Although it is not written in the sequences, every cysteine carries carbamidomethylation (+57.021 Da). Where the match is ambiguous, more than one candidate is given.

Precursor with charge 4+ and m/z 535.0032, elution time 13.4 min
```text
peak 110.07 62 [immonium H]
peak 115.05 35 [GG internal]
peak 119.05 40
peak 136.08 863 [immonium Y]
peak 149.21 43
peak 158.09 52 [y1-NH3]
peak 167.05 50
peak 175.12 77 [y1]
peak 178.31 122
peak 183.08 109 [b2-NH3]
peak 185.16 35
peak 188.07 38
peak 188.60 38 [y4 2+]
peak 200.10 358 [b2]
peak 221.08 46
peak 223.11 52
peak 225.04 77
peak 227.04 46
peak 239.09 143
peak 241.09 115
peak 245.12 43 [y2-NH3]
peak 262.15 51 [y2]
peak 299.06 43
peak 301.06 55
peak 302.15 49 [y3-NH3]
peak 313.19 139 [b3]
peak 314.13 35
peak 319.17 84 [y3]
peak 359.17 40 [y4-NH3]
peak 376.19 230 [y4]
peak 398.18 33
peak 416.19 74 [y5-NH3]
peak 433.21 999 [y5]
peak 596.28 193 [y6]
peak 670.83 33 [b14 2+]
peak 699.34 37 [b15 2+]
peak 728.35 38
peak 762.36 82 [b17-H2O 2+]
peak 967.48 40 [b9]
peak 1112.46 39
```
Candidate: AQLVGHHSHTTGGGGGSYGGGSR [99%]
Monoisotopic mass: 2135.9845 Da
Mass error: -0.4 ppm
Bond coverage: 11 of 22
Observed mass: 2135.984 Da
Order taken from the database: A1-Q2, V4-H9, T10-G14, G16-S17

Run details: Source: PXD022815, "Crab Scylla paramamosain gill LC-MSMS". Sample organism: Scylla paramamosain. The enzyme used for digestion was trypsin. The measurements used Orbitrap Fusion Lumos as the mass spectrometer and HCD for fragmentation.